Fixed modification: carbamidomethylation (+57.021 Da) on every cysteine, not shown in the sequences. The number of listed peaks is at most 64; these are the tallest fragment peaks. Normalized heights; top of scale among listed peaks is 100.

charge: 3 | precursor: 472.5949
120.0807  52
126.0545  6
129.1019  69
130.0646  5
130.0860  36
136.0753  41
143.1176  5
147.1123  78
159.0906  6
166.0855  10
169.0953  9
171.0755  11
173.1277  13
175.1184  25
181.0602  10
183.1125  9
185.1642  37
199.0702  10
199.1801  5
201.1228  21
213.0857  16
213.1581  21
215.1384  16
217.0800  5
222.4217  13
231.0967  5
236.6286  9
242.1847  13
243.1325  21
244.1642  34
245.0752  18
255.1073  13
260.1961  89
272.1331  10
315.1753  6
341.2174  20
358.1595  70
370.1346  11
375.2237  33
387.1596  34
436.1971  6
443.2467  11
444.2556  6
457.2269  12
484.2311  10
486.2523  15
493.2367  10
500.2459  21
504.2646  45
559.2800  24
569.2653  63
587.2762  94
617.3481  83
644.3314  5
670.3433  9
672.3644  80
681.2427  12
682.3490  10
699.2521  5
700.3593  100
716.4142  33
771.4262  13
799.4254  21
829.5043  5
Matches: {"DRDISLVIEDLK": "99%"}
Mods: none | Calculated monoisotopic mass: 1414.7668 Da | Backbone bonds with an ion: 10 of 11 | From protein: HAUS augmin-like complex subunit 1 (Haus1, Q8BHX1) | Protein positions: 48-59 | Protein's organism: Mus musculus | Measured neutral mass: 1414.763 Da
Fragment assignments:
- y1-18, 129.1019
- y1-17, 130.0860
- y1, 147.1123
- internal IS-28, 173.1277
- internal IS-18, 183.1125
- internal LV-28, 185.1642
- internal IS, 201.1228
- internal LV, 213.1581
- internal IE-28, 215.1384
- internal ED-28, 217.0800
- y2-18, 242.1847
- internal IE, 243.1325
- internal ED, 245.0752
- b2-17, 255.1073
- y2, 260.1961
- b2, 272.1331
- internal IED, 358.1595
- b3-17, 370.1346
- y3, 375.2237
- b3, 387.1596
- internal VIED, 457.2269
- y4-18, 486.2523
- b4, 500.2459
- y4, 504.2646
- a5, 559.2800
- b5-18, 569.2653
- b5, 587.2762
- y5, 617.3481
- a6, 672.3644
- b6-18, 682.3490
- b6, 700.3593
- y6, 716.4142
- b7, 799.4254
- y7, 829.5043

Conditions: Sample organism: Mus musculus. Sample conditions: material: male germ cells; fraction: fraction 1. The enzyme used for digestion was trypsin. The measurements used Q Exactive HF as the mass spectrometer and HCD for fragmentation.